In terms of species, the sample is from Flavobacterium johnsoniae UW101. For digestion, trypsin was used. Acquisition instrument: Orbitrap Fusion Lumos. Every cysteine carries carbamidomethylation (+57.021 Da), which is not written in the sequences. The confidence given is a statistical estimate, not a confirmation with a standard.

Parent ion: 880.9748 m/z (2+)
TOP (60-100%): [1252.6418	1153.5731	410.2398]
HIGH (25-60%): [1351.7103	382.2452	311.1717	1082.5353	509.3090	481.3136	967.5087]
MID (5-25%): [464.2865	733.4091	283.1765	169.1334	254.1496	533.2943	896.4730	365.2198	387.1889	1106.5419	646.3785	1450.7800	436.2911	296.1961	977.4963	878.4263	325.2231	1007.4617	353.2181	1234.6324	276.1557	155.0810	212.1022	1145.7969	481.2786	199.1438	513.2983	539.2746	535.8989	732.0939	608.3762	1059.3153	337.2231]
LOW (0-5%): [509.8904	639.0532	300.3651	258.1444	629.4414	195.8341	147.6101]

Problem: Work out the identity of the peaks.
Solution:
m/z 276.1557: y2 +EK
m/z 533.2943: y4 +KE
m/z 646.3785: y5 +L
m/z 733.4091: y6 +S
m/z 896.4730: y7 +Y
m/z 967.5087: y8 +A
m/z 1082.5353: y9 +D
m/z 1153.5731: y10 +A
m/z 1252.6418: y11 +V
m/z 1351.7103: y12 +V
m/z 1450.7800: y13 +V
m/z 311.1717: b4
m/z 410.2398: b5 +V
m/z 509.3090: b6 +V
m/z 608.3762: b7 +V
m/z 258.1444: y2-H2O
m/z 387.1889: y3-H2O
m/z 1234.6324: y11-H2O
m/z 283.1765: a4
m/z 382.2452: a5
m/z 481.3136: a6
m/z 155.0810: internal GP
m/z 199.1438: internal VV
m/z 212.1022: internal GGP
m/z 254.1496: internal GPV
m/z 296.1961: internal PVV
m/z 353.2181: internal GPVV

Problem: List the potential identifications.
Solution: VGGPVVVADAYSLKEEK
Estimated confidence: 98%

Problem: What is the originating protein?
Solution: PKD domain containing protein (Fjoh_1410, A5FK25), residues 181 to 197.